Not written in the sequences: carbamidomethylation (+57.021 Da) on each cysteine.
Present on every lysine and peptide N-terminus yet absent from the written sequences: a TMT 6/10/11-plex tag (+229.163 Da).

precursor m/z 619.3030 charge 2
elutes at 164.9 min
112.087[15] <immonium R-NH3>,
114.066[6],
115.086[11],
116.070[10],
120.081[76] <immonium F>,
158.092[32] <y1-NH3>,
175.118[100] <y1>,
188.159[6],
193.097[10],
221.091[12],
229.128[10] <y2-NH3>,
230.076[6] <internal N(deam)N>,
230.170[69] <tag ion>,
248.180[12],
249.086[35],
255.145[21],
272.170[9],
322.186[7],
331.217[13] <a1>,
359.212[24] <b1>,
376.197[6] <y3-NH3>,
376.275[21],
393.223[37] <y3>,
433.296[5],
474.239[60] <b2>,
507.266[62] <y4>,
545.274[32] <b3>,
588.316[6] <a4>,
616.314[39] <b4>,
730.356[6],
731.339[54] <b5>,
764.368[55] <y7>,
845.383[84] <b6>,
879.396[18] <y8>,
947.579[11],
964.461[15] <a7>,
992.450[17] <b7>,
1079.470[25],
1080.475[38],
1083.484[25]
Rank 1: EDAAN(deam)NFAR
Posterior probability: 0.70
Other contenders: EDAANN(deam)FAR [0.30]
Localization is not certain.
Neutral mass: 1236.591 Da

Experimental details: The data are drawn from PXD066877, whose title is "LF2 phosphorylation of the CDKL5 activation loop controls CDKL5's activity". Source species: Chlamydomonas reinhardtii. The sample: method: TMT 6-plex, Q Exactive Plus. Protein digestion was performed with trypsin. Dissociation method: HCD.